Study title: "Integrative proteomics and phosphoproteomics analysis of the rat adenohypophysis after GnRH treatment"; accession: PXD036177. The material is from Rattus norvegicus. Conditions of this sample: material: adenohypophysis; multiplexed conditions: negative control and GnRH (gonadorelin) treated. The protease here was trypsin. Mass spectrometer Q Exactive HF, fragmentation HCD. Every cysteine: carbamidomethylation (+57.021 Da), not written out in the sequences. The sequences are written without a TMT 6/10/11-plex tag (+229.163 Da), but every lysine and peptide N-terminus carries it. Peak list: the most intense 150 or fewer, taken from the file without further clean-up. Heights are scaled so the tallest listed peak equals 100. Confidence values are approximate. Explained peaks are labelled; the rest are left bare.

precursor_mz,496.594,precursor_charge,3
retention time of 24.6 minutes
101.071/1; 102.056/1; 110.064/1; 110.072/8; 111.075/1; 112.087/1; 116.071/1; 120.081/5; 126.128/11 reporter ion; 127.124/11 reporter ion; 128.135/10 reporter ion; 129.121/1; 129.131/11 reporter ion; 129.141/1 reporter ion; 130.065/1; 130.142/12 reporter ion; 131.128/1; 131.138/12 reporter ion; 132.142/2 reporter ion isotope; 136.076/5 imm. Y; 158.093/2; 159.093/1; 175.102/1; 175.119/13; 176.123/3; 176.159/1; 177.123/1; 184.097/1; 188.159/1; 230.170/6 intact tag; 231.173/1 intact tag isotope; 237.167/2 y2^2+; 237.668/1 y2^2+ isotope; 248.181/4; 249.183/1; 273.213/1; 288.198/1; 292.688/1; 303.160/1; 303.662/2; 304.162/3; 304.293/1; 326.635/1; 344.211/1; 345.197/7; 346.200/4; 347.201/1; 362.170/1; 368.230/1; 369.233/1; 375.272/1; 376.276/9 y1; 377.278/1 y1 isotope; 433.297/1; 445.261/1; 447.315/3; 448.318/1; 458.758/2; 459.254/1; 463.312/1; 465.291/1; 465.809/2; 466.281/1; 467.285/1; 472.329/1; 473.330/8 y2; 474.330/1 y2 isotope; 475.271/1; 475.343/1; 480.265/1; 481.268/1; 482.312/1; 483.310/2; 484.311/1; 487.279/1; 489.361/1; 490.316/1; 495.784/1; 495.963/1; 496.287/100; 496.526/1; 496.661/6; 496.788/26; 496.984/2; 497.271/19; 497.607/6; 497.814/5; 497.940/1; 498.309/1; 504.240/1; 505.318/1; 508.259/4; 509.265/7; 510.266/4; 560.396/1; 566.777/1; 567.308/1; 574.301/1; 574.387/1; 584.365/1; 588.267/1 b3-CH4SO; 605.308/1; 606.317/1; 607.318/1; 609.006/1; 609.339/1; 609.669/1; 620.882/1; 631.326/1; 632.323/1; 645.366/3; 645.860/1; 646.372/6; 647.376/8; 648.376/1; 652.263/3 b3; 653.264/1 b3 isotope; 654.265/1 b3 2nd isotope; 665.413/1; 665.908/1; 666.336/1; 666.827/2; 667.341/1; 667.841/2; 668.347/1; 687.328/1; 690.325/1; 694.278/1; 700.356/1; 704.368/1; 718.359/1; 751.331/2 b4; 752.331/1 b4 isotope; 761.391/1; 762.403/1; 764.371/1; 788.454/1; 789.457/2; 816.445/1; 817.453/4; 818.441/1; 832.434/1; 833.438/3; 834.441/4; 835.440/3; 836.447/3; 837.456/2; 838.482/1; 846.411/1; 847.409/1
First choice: CM[Oxidation]DVYTPK
Match probability: 98%
Explained intensity: 24%
Bonds covered: 4 of 7
Neutral mass: 1486.760 Da
Residues the ladder does not order: C1-D3, Y5-T6